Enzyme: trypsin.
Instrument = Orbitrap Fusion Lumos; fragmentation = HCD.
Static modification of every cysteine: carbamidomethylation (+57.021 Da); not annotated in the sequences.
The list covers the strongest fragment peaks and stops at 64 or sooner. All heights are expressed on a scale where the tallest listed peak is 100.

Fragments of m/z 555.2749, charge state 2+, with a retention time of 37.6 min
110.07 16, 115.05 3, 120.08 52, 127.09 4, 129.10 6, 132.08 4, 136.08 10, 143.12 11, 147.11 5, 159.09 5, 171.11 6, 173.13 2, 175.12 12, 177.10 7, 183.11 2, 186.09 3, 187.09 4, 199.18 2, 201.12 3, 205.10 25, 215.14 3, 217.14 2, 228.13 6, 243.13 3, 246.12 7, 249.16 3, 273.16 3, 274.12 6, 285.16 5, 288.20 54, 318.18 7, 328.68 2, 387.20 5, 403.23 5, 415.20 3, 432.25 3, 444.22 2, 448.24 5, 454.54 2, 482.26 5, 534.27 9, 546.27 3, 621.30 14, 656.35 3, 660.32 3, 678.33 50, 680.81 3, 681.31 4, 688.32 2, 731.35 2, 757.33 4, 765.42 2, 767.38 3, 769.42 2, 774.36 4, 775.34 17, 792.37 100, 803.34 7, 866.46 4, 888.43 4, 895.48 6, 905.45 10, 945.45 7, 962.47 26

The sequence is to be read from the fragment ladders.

The precursor, m/z 555.2749 with charge state 2+, has neutral mass 1108.535 Da.

y ladder, read from the C-terminal end, beginning with water plus a proton (19.018):
y1 175.12: +156.10 = R
y2 288.20: +113.08 = L/I
y3 403.23: +115.03 = D
y4 534.27: +131.04 = M
y5 621.30: +87.03 = S
y6 678.33: +57.03 = G
y7 792.37: +114.04 = N
y8 905.45: +113.08 = L/I
y9 962.47: +57.02 = G
Between the last y ion and the whole peptide (MH+): 147.07 = F

b series, N-terminal residue first, counted from a proton (1.007):
b2 205.10: +204.09 = possibly F + G (order not shown)
b3 318.18: +113.08 = L/I

The sequence assigned to this spectrum is FGINGSMDLR, and its computed mass is 1108.534 Da. The ladders do not distinguish L from I.

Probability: 99%
Peak labels: 792.37 y7, 288.20 y2, 120.08 F immonium, 678.33 y6, 962.47 y9, 205.10 b2, 775.34 y7-NH3, 621.30 y5, 175.12 y1, 143.12 GI-CO internal, 905.45 y8, 534.27 y4, 945.45 y9-NH3, 177.10 a2, 318.18 b3, 228.13 IN internal, 171.11 GI internal, 403.23 y3, 285.16 GIN internal, 888.43 y8-NH3, 187.09 b2-H2O, 774.36 y7-H2O, 546.27 p-H2O(2+), 660.32 y6-H2O, 415.20 b4-NH3, 444.22 y8-H2O(2+)